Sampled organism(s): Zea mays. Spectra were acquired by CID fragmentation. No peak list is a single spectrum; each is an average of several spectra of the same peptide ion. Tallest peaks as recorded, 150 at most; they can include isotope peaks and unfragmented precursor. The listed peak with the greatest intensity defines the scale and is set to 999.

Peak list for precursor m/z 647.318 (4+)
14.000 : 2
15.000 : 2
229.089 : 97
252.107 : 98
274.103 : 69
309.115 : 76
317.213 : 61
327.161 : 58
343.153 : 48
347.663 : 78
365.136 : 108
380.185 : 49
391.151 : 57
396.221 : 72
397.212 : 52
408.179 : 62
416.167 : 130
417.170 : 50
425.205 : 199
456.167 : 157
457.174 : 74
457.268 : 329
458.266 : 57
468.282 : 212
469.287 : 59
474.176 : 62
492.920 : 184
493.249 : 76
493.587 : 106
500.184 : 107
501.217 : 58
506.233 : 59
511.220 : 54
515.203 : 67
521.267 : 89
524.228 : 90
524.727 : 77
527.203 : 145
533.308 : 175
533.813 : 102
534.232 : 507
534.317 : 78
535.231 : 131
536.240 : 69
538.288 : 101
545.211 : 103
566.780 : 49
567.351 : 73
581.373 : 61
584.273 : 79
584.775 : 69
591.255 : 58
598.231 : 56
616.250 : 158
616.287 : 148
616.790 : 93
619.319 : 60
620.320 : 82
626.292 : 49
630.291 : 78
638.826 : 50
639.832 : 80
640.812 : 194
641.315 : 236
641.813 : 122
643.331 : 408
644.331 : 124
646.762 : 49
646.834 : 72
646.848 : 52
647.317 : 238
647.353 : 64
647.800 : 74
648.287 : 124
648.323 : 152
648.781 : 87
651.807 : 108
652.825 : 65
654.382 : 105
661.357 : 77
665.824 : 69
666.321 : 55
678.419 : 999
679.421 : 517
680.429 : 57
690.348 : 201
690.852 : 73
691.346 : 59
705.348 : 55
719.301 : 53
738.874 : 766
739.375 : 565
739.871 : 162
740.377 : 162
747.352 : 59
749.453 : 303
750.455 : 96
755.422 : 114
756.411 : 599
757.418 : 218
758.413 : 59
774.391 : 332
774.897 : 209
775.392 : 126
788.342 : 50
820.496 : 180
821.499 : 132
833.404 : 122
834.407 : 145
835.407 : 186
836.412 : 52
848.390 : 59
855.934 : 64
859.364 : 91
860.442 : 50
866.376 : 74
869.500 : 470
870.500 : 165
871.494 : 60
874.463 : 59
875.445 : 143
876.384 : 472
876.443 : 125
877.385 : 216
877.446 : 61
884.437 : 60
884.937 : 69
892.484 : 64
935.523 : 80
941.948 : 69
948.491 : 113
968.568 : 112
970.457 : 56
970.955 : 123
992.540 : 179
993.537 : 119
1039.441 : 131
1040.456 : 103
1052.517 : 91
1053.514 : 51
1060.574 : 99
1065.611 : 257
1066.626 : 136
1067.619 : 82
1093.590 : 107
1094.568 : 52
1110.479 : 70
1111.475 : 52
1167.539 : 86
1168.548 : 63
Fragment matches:
ion	m/z
y3	317.213
y5	567.351
y6	654.382
y7	755.422
y8	892.484
y9	1052.517
y10	1167.539
y10++	584.273
y11++	640.812
y12++	690.348
y13++	738.874
y13+++	492.920
y14++	774.391
y16++	884.437
y17++	941.948
y18++	970.457
b2	252.107
b5	534.232
b9	876.384
b10	1039.441
b11	1110.479
b6-NH3	630.291
b9-NH3	859.364
b10-H2O++	511.220
a5	506.233
a9	848.390
precursor++++	647.317
int(IGN[+0.9840]G)	343.153
int(PGQI)	396.221
y13+++ iso1	493.249
y13+++ iso2	493.587
b5 iso1	535.231
b5 iso2	536.240
y10++ iso1	584.775
y11++ iso1	641.315
y11++ iso2	641.813
y12++ iso1	690.852
y12++ iso2	691.346
y13++ iso1	739.375
y13++ iso2	739.871
y13++ iso3	740.377
y14++ iso1	774.897
y14++ iso2	775.392
b9 iso1	877.385
y16++ iso1	884.937
y18++ iso1	970.955
b10 iso1	1040.456
y9 iso1	1053.514
b11 iso1	1111.475
y10 iso1	1168.548
Top candidate: NHPGQIGN[+0.9840]GYAPVLDC[+57.0215]HTSHIAVK (confidence 0.99)
Modifications: deamidation on N8 and carbamidomethylation on C16
Elemental formula: C112H172N34O35S
Calculated monoisotopic mass: 2585.2445 Da
Intensity explained: 38%
Backbone bonds with an ion: 17 of 23
From protein: Elongation factor 1-alpha (EF1A, Q41803)
Location: 336-359
Species: Zea mays
Order not fixed by the main ion series: N1-H2, P3-Q5, H20-I21, A22-K24